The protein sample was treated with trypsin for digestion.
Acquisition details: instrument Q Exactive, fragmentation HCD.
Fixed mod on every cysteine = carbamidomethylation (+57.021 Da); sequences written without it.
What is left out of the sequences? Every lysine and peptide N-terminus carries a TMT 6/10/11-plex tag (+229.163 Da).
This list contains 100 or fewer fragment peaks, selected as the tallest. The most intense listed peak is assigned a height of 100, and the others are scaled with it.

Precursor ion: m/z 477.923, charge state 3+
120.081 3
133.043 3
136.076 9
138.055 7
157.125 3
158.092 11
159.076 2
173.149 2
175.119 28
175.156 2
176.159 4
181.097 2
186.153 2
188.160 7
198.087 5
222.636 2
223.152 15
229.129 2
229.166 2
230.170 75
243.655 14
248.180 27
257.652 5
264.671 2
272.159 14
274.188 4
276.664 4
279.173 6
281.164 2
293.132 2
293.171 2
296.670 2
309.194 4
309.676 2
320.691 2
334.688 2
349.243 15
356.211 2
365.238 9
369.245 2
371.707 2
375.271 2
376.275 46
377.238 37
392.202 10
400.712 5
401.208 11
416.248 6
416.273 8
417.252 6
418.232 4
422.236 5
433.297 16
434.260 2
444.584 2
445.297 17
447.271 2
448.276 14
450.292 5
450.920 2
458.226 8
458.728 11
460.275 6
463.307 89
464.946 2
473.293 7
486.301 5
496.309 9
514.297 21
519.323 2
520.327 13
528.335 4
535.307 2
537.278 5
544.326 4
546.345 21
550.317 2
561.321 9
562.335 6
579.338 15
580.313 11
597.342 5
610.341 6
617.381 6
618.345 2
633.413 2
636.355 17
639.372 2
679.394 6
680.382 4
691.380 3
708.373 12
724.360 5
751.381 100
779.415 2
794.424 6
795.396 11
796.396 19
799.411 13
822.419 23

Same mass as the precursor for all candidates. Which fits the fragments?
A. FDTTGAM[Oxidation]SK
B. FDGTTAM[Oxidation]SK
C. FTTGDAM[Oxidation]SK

Best fit: C
For the b and y ions, the match counts are 6 for A, 6 for B and 8 for C.

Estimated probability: 99%
Peak labels: y1+ = 376.275, y2+ = 463.307, y3+ = 610.341, b1+ = 377.238, b3+ = 579.338, b4+ = 636.355, b5+ = 751.381, b6+ = 822.419, y2-H2O+ = 445.297, y2-H2O++ = 223.152, y3-CH4SO+ = 546.345, y3-H2O++ = 296.670, y4-CH4SO+ = 617.381, b2-H2O+ = 460.275, b3-H2O+ = 561.321, b4-H2O+ = 618.345, a1+ = 349.243, a2+ = 450.292, a6+ = 794.424, TG internal = 159.076, imm F = 120.081, cleaved tag = 230.170